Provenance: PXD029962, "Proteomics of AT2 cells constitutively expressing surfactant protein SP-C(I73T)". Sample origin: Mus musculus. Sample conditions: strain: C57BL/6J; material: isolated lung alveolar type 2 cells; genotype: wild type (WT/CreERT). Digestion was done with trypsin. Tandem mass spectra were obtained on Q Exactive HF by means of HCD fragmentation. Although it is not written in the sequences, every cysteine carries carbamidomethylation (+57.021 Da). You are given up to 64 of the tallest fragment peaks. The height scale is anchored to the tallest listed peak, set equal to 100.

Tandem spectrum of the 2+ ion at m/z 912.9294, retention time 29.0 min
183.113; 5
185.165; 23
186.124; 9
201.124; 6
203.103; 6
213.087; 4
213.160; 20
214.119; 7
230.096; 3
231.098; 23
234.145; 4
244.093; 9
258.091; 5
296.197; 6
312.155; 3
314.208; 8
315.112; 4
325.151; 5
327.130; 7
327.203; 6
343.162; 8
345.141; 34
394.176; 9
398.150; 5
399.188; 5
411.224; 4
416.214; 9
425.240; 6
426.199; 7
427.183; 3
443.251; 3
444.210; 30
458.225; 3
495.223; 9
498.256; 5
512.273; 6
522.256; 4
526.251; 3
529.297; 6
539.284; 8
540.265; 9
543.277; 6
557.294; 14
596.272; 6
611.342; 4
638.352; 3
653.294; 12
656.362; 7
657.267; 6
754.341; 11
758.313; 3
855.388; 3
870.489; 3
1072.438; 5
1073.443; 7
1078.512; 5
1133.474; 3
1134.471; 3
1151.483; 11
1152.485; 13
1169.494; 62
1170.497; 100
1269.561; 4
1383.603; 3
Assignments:
234.145 → y2 +SK
394.176 → y3 +C
495.223 → y4 +T
596.272 → y5 +T
653.294 → y6 +G
754.341 → y7 +T
855.388 → y8 +T
1072.438 → y10 +CG
1169.494 → y11 +P
213.160 → b2 +IV
314.208 → b3 +T
443.251 → b4 +E
557.294 → b5 +N
656.362 → b6 +V
1151.483 → y11-H2O
296.197 → b3-H2O
425.240 → b4-H2O
539.284 → b5-H2O
540.265 → b5-NH3
638.352 → b6-H2O
185.165 → a2
529.297 → a5
315.112 → int. PCG
325.151 → int. ENV-H2O
327.130 → int. TEN-H2O
343.162 → int. ENV
345.141 → int. TEN
444.210 → int. VTEN
1152.485 → y11-H2O M+1
ID: IVTENVPCGTTGTTCSK
Confidence: very high, 99%
Other candidates: nothing close
Modified residues: only the fixed ones
Molecular formula: C73H125N21O29S2
Calculated mass: 1823.8393 Da
Mass error: +2.7 ppm
Share of listed intensity explained: 54%
Backbone bonds with an ion: 13 of 16
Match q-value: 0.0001
Protein: Mucin-2 (Muc5b, E9Q5I3)
Neutral mass: 1823.844 Da
Residues the ladder does not order: I1-V2, C8-G9, S16-K17